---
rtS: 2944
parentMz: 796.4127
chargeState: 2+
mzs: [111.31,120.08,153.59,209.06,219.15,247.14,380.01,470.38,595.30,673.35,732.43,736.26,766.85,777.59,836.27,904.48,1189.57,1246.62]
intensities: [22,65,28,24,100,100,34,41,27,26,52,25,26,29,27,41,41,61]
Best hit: FVVGGPMGDTGLTGRK
Probability correct: 90%
Mods: none
Molecular formula: C69H114N20O21S
Theoretical neutral mass: 1590.8188 Da
Intensity explained: 61%
Protein: S-adenosylmethionine synthase (metK, A0A0K2G880)
Order not fixed by the main ion series: F1-V2, G5-M7, G8-D9, T10-K16
Fragment ions:
120.08  imm. F
219.15  a2
247.14  b2
595.30  y12++
673.35  y14++
732.43  y7
904.48  y9
1246.62  y13

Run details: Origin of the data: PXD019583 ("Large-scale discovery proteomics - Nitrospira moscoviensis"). The sample was sourced from Nitrospira moscoviensis. Sample details: run type: fraction series; strain: M-1; genome: NZ_CP011801.1; material: cells; medium: NOB mineral salts medium with nitrite; setting: membrane bioreactor, steady state; extract: soluble protein fraction, high pH reversed-phase fractionated; fraction: high pH fraction 7. The proteins had been digested by trypsin. Recorded on Q Exactive.